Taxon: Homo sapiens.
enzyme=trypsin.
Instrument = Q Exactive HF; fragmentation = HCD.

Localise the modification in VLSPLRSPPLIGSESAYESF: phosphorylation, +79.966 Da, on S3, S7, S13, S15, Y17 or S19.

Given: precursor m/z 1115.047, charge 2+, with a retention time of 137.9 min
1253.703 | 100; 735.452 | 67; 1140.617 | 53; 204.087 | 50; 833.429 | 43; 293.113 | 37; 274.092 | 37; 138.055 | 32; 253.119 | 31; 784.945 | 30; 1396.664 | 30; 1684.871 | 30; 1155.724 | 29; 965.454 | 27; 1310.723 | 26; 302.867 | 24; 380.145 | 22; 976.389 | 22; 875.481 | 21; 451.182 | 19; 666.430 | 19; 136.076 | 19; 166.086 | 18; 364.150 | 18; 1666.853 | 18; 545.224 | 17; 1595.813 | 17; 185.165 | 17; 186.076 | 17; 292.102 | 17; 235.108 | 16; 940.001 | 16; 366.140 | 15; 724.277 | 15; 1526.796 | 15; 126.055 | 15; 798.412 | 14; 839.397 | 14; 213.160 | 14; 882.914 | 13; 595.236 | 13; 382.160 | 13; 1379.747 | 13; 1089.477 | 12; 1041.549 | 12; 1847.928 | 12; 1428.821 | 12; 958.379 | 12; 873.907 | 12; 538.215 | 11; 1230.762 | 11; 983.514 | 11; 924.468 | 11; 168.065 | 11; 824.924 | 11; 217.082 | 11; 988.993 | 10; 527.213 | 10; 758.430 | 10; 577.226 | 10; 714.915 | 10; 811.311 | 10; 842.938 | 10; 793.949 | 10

Result: site S7, VLSPLRS(ph)PPLIGSESAYESF. b6 at 666.430 and y17++ at 965.454 can be matched with the modification on S7, but not with it on S3. The observation of b7 at 833.429, b10 at 1140.617 and b11 at 1253.703 is consistent with S7 and inconsistent with S13. It is S7, and not S15, that fits b7 at 833.429, b10 at 1140.617 and b11 at 1253.703.

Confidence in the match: 95%
Annotated peaks: 136.08 is imm. Y, 166.09 is y1, 185.17 is a2, 213.16 is b2, 217.08 is internal SE, 235.11 is y2-H2O, 253.12 is y2, 293.11 is internal YE, 364.15 is y3-H2O, 380.15 is internal YES, 382.16 is y3, 451.18 is internal ESAY, 527.21 is y4-H2O, 545.22 is y4, 666.43 is b6, 714.92 is b14-H3PO4++, 735.45 is b7-H3PO4, 758.43 is b15-H3PO4++, 793.95 is b16-H3PO4++, 798.41 is b15-H2O++, 833.43 is b7, 842.94 is b16++, 875.48 is b17-H3PO4++, 924.47 is b17++, 940.00 is b18-H3PO4++, 958.38 is y9-H2O, 965.45 is y17++, 976.39 is y9, 983.51 is b19-H3PO4++, 988.99 is b18++, 1089.48 is y10, 1140.62 is b10, 1155.72 is b11-H3PO4, 1253.70 is b11, 1310.72 is b12, 1379.75 is b13-H2O, 1396.66 is y13, 1428.82 is b14-H3PO4, 1526.80 is b14, 1595.81 is b15-H2O, 1666.85 is b16-H2O, 1684.87 is b16, 1847.93 is b17